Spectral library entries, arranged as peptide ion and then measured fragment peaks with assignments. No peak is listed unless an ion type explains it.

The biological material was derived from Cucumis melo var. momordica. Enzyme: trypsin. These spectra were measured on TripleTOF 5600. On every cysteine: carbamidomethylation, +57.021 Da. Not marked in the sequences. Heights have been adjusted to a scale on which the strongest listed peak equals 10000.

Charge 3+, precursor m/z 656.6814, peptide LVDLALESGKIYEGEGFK
[1755.870,10000] (y16+)
[185.165,8994] (a2+)
[129.102,4889] (y1-H2O+)
[829.366,4663] (y7+)
[1527.759,3775] (y14+)
[120.082,2785] (immonium F)
[136.074,2621] (immonium Y)
[300.151,2458] (int. DLA)
[213.161,2292] (b2+)
[102.054,2088] (immonium E)
[328.189,2084] (b3+)
[1214.611,2074] (y11+)
[1854.933,1815] (y17+)
[537.267,1585] (y5+)
[1343.665,1569] (y12+)
[1127.563,1558] (y10+)
[942.445,1351] (y8+)
Reliability: 99%